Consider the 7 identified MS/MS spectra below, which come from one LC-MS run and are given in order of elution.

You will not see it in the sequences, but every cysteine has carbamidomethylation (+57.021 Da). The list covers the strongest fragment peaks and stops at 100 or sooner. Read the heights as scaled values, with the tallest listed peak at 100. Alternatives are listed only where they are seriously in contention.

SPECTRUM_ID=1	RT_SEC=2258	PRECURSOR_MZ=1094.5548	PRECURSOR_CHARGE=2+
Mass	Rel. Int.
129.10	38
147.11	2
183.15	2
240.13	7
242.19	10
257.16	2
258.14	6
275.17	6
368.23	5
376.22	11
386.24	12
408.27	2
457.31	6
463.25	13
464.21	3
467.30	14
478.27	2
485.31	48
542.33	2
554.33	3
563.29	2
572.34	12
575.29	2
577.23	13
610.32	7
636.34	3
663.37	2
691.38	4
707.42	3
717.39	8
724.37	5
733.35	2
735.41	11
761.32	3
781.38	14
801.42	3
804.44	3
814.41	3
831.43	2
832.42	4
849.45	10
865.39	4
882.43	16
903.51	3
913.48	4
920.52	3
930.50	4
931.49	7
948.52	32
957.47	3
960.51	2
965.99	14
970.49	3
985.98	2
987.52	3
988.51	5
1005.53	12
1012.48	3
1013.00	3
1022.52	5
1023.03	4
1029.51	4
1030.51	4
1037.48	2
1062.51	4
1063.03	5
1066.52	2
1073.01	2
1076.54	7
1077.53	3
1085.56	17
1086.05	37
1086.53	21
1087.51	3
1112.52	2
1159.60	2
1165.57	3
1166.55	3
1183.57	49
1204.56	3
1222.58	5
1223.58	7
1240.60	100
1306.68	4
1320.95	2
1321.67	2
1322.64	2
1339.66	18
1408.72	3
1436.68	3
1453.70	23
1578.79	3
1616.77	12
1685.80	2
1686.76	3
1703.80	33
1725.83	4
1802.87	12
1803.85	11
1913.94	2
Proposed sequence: GSLKVSYNVGPGFTGNFSTQK [high]
Mods: none
Chemical formula: C98H150N26O31
Share of listed intensity explained: 86%
Neutral mass: 2187.095 Da
Peak assignments:
m/z 147.11: y(1)
m/z 275.17: y(2)
m/z 376.22: y(3)
m/z 463.25: y(4)
m/z 610.32: y(5)
m/z 724.37: y(6)
m/z 781.38: y(7)
m/z 882.43: y(8)
m/z 1029.51: y(9)
m/z 1086.53: y(10)
m/z 1183.57: y(11)
m/z 1240.60: y(12)
m/z 1339.66: y(13)
m/z 1453.70: y(14)
m/z 1616.77: y(15)
m/z 1703.80: y(16)
m/z 1802.87: y(17)
m/z 965.99: y(18)^2+
m/z 1022.52: y(19)^2+
m/z 258.14: b(3)
m/z 386.24: b(4)
m/z 485.31: b(5)
m/z 572.34: b(6)
m/z 735.41: b(7)
m/z 849.45: b(8)
m/z 948.52: b(9)
m/z 1005.53: b(10)
m/z 1159.60: b(12)
m/z 1306.68: b(13)
m/z 1578.79: b(16)
m/z 1725.83: b(17)
m/z 1913.94: b(19)
m/z 957.47: b(19)^2+
m/z 129.10: y(1)-H2O
m/z 257.16: y(2)-H2O
m/z 1012.48: y(9)-NH3
m/z 1165.57: y(11)-H2O
m/z 1166.55: y(11)-NH3
m/z 1222.58: y(12)-H2O
m/z 1223.58: y(12)-NH3
m/z 1321.67: y(13)-H2O
m/z 1322.64: y(13)-NH3
m/z 1436.68: y(14)-NH3
m/z 1685.80: y(16)-H2O
m/z 1686.76: y(16)-NH3
m/z 240.13: b(3)-H2O
m/z 368.23: b(4)-H2O
m/z 467.30: b(5)-H2O
m/z 554.33: b(6)-H2O
m/z 717.39: b(7)-H2O
m/z 831.43: b(8)-H2O
m/z 832.42: b(8)-NH3
m/z 930.50: b(9)-H2O
m/z 931.49: b(9)-NH3
m/z 987.52: b(10)-H2O
m/z 988.51: b(10)-NH3
m/z 1013.00: b(20)-NH3^2+
m/z 457.31: a(5)
m/z 920.52: a(9)
m/z 1085.56: prec-H2O^2+
m/z 1086.05: prec-NH3^2+
m/z 242.19: int LK
m/z 464.21: int VSYN
m/z 478.27: int KVSY
m/z 1030.51: y(9) isotope

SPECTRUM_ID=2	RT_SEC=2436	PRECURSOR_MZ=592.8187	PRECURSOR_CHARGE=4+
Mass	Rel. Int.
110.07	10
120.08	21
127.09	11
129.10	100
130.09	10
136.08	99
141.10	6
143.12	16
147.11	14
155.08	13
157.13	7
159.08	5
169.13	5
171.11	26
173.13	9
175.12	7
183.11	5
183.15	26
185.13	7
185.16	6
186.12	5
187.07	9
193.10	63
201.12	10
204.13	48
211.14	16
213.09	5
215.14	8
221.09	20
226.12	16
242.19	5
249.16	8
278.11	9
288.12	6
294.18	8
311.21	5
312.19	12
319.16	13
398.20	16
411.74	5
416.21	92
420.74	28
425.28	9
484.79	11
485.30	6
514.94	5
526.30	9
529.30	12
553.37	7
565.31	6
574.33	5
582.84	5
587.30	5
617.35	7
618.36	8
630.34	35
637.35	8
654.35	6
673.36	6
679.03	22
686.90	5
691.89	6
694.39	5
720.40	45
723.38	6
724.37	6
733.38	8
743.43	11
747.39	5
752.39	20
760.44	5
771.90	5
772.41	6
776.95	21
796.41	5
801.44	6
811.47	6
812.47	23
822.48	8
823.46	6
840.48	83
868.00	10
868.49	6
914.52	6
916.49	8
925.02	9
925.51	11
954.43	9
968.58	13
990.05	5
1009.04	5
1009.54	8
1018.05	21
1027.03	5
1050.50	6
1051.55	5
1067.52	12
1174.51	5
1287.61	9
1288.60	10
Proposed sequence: IGYGENNTFKYIKPITLPDGK [high]
Mods: none
Chemical formula: C110H170N26O32
Share of listed intensity explained: 70%
Neutral mass: 2367.246 Da
Peak assignments:
m/z 147.11: y(1)
m/z 204.13: y(2)
m/z 319.16: y(3)
m/z 416.21: y(4)
m/z 529.30: y(5)
m/z 630.34: y(6)
m/z 743.43: y(7)
m/z 840.48: y(8)
m/z 420.74: y(8)^2+
m/z 968.58: y(9)
m/z 484.79: y(9)^2+
m/z 760.44: y(13)^2+
m/z 868.00: y(15)^2+
m/z 925.02: y(16)^2+
m/z 1018.05: y(18)^2+
m/z 679.03: y(18)^3+
m/z 733.38: y(19)^3+
m/z 752.39: y(20)^3+
m/z 171.11: b(2)
m/z 1287.61: b(11)
m/z 129.10: y(1)-H2O
m/z 130.09: y(1)-NH3
m/z 186.12: y(2)-H2O
m/z 398.20: y(4)-H2O
m/z 822.48: y(8)-H2O
m/z 823.46: y(8)-NH3
m/z 411.74: y(8)-H2O^2+
m/z 1009.04: y(18)-H2O^2+
m/z 1009.54: y(18)-NH3^2+
m/z 143.12: a(2)
m/z 159.08: int GE-CO
m/z 183.15: int PI-CO
m/z 187.07: int GE
m/z 193.10: int GY-CO
m/z 211.14: int PI
m/z 213.09: int PD
m/z 215.14: int IT
m/z 221.09: int GY
m/z 242.19: int IK
m/z 278.11: int GYG
m/z 294.18: int PIT-H2O
m/z 312.19: int PIT
m/z 425.28: int PITL
m/z 637.35: int PITLPD
m/z 120.08: Imm-F
m/z 136.08: Imm-Y
m/z 1288.60: b(11) isotope

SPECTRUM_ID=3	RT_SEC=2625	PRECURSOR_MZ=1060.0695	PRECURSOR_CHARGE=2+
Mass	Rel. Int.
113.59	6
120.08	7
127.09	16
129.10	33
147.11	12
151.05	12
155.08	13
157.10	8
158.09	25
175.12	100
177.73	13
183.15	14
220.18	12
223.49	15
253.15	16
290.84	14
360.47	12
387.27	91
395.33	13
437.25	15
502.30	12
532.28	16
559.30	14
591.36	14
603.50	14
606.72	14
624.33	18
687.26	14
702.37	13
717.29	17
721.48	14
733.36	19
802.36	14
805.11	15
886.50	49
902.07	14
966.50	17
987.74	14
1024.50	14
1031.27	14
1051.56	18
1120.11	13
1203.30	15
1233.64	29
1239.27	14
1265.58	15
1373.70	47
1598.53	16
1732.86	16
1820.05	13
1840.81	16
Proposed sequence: LGPPPAGRPAFGDLAAEDLVR [fairly high]
Mods: none
Chemical formula: C95H151N27O28
Share of listed intensity explained: 46%
Neutral mass: 2118.124 Da
Peak assignments:
m/z 175.12: y(1)
m/z 387.27: y(3)
m/z 502.30: y(4)
m/z 702.37: y(6)
m/z 886.50: y(8)
m/z 1373.70: y(13)
m/z 1233.64: b(13)
m/z 1732.86: b(18)
m/z 158.09: y(1)-NH3
m/z 966.50: y(19)-NH3^2+
m/z 1051.56: prec-NH3^2+
m/z 127.09: int GP-CO
m/z 155.08: int GP
m/z 120.08: Imm-F

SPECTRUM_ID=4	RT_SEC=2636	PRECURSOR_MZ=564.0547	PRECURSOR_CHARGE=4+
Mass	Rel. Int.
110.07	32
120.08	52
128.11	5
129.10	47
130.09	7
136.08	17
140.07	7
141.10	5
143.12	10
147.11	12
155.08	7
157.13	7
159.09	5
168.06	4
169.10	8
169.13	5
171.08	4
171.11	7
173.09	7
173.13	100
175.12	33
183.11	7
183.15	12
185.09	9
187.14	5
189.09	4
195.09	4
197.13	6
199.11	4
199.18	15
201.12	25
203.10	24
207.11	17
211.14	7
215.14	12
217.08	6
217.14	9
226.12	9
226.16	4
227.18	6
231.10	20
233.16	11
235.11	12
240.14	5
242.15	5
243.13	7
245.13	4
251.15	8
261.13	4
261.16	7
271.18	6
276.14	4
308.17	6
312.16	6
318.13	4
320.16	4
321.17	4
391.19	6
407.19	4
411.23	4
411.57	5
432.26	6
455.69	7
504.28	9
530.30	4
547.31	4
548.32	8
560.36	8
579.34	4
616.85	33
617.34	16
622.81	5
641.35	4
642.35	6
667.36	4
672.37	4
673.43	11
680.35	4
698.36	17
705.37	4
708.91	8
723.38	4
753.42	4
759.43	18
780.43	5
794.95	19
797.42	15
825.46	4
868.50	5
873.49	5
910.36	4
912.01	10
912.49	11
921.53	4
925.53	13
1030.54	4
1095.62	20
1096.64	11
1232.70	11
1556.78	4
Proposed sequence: SITESFATAIHGLKVGHLTDR [high]
Mods: none
Chemical formula: C99H161N29O31
Share of listed intensity explained: 61%
Neutral mass: 2252.190 Da
Peak assignments:
m/z 175.12: y(1)
m/z 391.19: y(3)
m/z 504.28: y(4)
m/z 641.35: y(5)
m/z 321.17: y(5)^2+
m/z 698.36: y(6)
m/z 797.42: y(7)
m/z 925.53: y(8)
m/z 1095.62: y(10)
m/z 548.32: y(10)^2+
m/z 1232.70: y(11)
m/z 616.85: y(11)^2+
m/z 411.57: y(11)^3+
m/z 708.91: y(13)^2+
m/z 759.43: y(14)^2+
m/z 794.95: y(15)^2+
m/z 530.30: y(15)^3+
m/z 868.50: y(16)^2+
m/z 579.34: y(16)^3+
m/z 912.01: y(17)^2+
m/z 201.12: b(2)
m/z 680.35: y(6)-H2O
m/z 183.11: b(2)-H2O
m/z 173.13: a(2)
m/z 143.12: int GL-CO
m/z 155.08: int AT-H2O
m/z 171.11: int GL
m/z 173.09: int AT
m/z 187.14: int IT-CO
m/z 189.09: int ES-CO
m/z 195.09: int HG
m/z 197.13: int IT-H2O
m/z 203.10: int TE-CO
m/z 207.11: int SF-CO
m/z 215.14: int IT
m/z 217.08: int ES
m/z 231.10: int TE
m/z 235.11: int SF
m/z 251.15: int IH
m/z 308.17: int IHG
m/z 318.13: int TES
m/z 320.16: int FAT
m/z 407.19: int SFAT
m/z 110.07: Imm-H
m/z 120.08: Imm-F

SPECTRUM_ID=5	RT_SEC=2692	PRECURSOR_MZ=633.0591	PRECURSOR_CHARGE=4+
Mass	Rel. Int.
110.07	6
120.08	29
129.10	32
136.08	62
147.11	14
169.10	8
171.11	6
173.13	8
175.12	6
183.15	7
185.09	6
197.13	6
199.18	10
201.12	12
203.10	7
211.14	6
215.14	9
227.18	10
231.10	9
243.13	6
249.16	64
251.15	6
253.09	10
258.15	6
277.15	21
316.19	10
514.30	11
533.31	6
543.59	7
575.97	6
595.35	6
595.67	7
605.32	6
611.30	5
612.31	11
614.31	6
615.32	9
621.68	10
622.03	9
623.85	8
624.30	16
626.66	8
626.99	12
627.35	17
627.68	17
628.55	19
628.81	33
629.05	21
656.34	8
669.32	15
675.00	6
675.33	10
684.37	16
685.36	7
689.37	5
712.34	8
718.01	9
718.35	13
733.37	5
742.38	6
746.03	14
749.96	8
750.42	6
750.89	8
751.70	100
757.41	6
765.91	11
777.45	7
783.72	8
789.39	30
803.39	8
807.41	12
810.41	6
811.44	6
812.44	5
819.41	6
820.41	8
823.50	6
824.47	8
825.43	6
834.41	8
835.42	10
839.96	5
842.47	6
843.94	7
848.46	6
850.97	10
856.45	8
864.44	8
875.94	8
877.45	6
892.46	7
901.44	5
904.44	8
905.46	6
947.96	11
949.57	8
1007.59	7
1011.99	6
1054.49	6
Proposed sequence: YLTEQSGHMDNRQSLLSFFQK [high]
Mods: none
Chemical formula: C111H169N31O35S
Share of listed intensity explained: 55%
Neutral mass: 2528.207 Da
Peak assignments:
m/z 147.11: y(1)
m/z 656.34: y(5)
m/z 627.35: y(10)^2+
m/z 684.37: y(11)^2+
m/z 807.41: y(13)^2+
m/z 875.94: y(14)^2+
m/z 904.44: y(15)^2+
m/z 947.96: y(16)^2+
m/z 1011.99: y(17)^2+
m/z 675.00: y(17)^3+
m/z 718.01: y(18)^3+
m/z 751.70: y(19)^3+
m/z 789.39: y(20)^3+
m/z 277.15: b(2)
m/z 1054.49: b(18)^2+
m/z 129.10: y(1)-H2O
m/z 258.15: y(2)-NH3
m/z 733.37: y(12)-NH3^2+
m/z 249.16: a(2)
m/z 628.55: prec-H2O^4+
m/z 628.81: prec-NH3^4+
m/z 173.13: int SL-CO
m/z 197.13: int LT-H2O
m/z 199.18: int LL-CO
m/z 201.12: int SL
m/z 203.10: int TE-CO
m/z 215.14: int LT
m/z 227.18: int LL
m/z 231.10: int TE
m/z 110.07: Imm-H
m/z 120.08: Imm-F
m/z 136.08: Imm-Y
m/z 629.05: prec-NH3^4+ isotope
m/z 675.33: y(17)^3+ isotope

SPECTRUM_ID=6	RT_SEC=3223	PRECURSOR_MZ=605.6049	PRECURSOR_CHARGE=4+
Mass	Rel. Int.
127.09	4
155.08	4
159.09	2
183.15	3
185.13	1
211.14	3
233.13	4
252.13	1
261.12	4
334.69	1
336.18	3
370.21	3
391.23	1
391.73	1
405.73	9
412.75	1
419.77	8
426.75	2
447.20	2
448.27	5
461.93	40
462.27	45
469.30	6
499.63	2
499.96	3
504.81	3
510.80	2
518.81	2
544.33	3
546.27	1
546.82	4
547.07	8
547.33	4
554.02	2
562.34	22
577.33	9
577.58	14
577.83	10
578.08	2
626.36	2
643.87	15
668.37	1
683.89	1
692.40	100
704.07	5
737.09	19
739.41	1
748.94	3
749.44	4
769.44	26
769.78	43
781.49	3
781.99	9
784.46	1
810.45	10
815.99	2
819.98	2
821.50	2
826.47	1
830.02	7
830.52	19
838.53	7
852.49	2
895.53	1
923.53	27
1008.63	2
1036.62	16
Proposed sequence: LPVSRVEAALPYWVPLSLRPR [high]
Mods: none
Chemical formula: C114H183N31O27
Share of listed intensity explained: 80%
Neutral mass: 2418.390 Da
Peak assignments:
m/z 838.53: y(7)
m/z 419.77: y(7)^2+
m/z 469.30: y(8)^2+
m/z 562.34: y(9)^2+
m/z 643.87: y(10)^2+
m/z 692.40: y(11)^2+
m/z 461.93: y(11)^3+
m/z 748.94: y(12)^2+
m/z 499.63: y(12)^3+
m/z 784.46: y(13)^2+
m/z 819.98: y(14)^2+
m/z 704.07: y(18)^3+
m/z 737.09: y(19)^3+
m/z 769.44: y(20)^3+
m/z 577.33: y(20)^4+
m/z 211.14: b(2)
m/z 391.23: b(7)^2+
m/z 852.49: b(8)
m/z 426.75: b(8)^2+
m/z 923.53: b(9)
m/z 462.27: b(9)^2+
m/z 1036.62: b(10)
m/z 518.81: b(10)^2+
m/z 821.50: y(7)-NH3
m/z 683.89: y(11)-NH3^2+
m/z 183.15: a(2)
m/z 895.53: a(9)
m/z 185.13: int AL
m/z 233.13: int PY-CO
m/z 261.12: int PY
m/z 447.20: int PYW
m/z 546.27: int PYWV
m/z 668.37: int PVSRVE
m/z 159.09: Imm-W
m/z 499.96: y(12)^3+ isotope
m/z 577.58: y(20)^4+ isotope
m/z 577.83: y(20)^4+ 2nd isotope
m/z 749.44: y(12)^2+ isotope
m/z 769.78: y(20)^3+ isotope

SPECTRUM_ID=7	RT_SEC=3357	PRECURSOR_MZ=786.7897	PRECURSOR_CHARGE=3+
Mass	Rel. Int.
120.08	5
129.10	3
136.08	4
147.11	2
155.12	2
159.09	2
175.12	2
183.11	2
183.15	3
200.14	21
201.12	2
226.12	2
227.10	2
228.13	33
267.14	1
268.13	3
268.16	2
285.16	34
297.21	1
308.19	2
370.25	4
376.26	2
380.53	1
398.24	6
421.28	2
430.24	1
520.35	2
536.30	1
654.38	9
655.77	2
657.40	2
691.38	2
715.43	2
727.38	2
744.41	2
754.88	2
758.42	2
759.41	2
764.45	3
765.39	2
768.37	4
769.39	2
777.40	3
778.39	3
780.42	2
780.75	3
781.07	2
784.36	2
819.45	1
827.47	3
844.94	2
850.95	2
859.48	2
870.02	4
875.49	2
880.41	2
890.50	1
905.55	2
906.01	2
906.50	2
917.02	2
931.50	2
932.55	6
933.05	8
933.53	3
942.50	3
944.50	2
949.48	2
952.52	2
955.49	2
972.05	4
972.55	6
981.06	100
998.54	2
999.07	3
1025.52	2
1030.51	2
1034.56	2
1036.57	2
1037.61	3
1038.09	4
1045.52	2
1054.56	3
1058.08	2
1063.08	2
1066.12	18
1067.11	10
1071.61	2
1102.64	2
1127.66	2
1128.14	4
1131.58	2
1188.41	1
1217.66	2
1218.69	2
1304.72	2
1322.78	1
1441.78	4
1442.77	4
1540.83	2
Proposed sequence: NLGLPPILVHSDLVLTNWTKK [high]
Mods: none
Chemical formula: C110H180N28O29
Share of listed intensity explained: 62%
Neutral mass: 2357.347 Da
Peak assignments:
m/z 147.11: y(1)
m/z 376.26: y(3)
m/z 890.50: y(7)
m/z 1304.72: y(11)
m/z 1441.78: y(12)
m/z 1540.83: y(13)
m/z 827.47: y(14)^2+
m/z 932.55: y(16)^2+
m/z 981.06: y(17)^2+
m/z 1037.61: y(18)^2+
m/z 1066.12: y(19)^2+
m/z 228.13: b(2)
m/z 285.16: b(3)
m/z 398.24: b(4)
m/z 129.10: y(1)-H2O
m/z 759.41: y(6)-H2O
m/z 972.55: y(8)-NH3
m/z 875.49: y(15)-NH3^2+
m/z 972.05: y(17)-H2O^2+
m/z 268.13: b(3)-NH3
m/z 200.14: a(2)
m/z 370.25: a(4)
m/z 268.16: int GLP
m/z 308.19: int LPP
m/z 520.35: int PPILV
m/z 159.09: Imm-W
m/z 933.05: y(16)^2+ isotope

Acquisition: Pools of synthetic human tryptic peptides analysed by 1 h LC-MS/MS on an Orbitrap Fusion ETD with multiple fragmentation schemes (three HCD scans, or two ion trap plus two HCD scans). Sample conditions: run type: standard. Acquired with HCD fragmentation. Source: synthetic peptides.